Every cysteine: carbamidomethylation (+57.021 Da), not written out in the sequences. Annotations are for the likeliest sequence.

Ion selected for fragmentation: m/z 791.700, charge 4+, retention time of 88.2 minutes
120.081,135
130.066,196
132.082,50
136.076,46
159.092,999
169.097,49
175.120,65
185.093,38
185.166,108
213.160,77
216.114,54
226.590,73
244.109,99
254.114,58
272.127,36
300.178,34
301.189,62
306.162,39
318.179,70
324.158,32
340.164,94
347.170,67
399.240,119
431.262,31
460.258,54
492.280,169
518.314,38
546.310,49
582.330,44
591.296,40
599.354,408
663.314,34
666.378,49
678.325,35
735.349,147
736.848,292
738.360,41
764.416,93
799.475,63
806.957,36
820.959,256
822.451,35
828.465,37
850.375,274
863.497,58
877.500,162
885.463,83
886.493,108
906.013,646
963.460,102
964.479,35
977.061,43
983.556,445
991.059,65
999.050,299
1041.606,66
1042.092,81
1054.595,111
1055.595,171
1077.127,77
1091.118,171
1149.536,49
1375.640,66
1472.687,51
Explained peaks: 318.179 = y3 +NGK | 431.262 = y4 +I | 599.354 = y6 +PA | 300.178 = y6 2+ | 799.475 = y8 +SI | 983.556 = y10 +PS | 492.280 = y10 2+ | 1054.595 = y11 +A | 764.416 = b13 2+ | 820.959 = b14 2+ +L | 877.500 = b15 2+ +I | 906.013 = b16 2+ +G | 999.050 = b17 2+ +W | 666.378 = b17 3+ | 1055.595 = b18 2+ +L | 1091.118 = b19 2+ +A | 582.330 = y6-NH3 | 169.097 = internal AP | 185.093 = internal PS | 216.114 = internal GW-CO | 244.109 = internal GW | 254.114 = internal PSS-H2O | 272.127 = internal PSS | 120.081 = Imm-F | 159.092 = Imm-W
Best hit: NWLRRDLNVVGFGLIGWLAPSSIPAINGK, probable
Mods: none | Theoretical neutral mass: 3162.7455 Da | Share of listed intensity explained: 61% | Measured neutral mass: 3162.771 Da | Order not shown by the fragments: N1-G13, P20-S21, S22-I23, P24-A25, N27-K29

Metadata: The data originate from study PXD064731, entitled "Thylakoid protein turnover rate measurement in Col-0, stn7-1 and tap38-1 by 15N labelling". Biological source: Arabidopsis thaliana. The sample: strain: Col-0; genotype: wild type; treatment: 15N metabolic labelling. Proteolysis: trypsin. Spectra were recorded on Orbitrap Exploris 240 using HCD fragmentation.